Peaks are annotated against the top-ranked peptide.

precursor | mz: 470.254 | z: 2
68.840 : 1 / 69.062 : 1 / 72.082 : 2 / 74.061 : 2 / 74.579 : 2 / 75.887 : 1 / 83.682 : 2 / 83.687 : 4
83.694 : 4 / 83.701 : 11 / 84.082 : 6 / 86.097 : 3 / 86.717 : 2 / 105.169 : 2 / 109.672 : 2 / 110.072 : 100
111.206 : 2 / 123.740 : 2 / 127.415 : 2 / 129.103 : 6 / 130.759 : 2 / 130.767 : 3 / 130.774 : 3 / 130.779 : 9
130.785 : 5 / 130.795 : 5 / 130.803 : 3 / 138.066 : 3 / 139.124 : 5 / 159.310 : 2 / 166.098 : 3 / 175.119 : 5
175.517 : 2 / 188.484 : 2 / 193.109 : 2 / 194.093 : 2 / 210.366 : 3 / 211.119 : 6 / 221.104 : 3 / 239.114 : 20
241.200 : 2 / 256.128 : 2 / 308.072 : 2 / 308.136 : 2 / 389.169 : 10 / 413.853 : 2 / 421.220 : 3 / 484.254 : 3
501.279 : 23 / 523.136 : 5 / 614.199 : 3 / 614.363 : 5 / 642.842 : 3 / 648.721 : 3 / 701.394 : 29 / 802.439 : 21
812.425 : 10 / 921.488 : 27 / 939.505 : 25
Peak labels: 175.119 = y1 | 501.279 = y5 | 614.363 = y6 | 701.394 = y7 | 802.439 = y8 | 239.114 = b2 | 484.254 = y5-NH3 | 221.104 = b2-H2O | 308.136 = b3-H2O | 421.220 = b4-H2O | 211.119 = a2 | 939.505 = parent | 256.128 = PAS internal | 74.061 = imm T | 86.097 = imm L/I | 110.072 = imm H
Ranking:
1. HTSLPASAR: 99%
Calculated mass: 938.4934 Da
Intensity explained: 59%
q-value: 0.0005
Source protein: Carbohydrate sulfotransferase 12 (CHST12, Q9NRB3)
Taxon: Homo sapiens
Observed mass: 938.493 Da

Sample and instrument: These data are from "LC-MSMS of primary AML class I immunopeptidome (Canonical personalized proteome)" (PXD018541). The material is from Homo sapiens. Experimental condition: material: leukemic blasts; clinical group: acute myeloid leukemia; extract: MHC class I peptides. Note that the peptides were measured with no protease digestion. Acquisition was done on Q Exactive HF.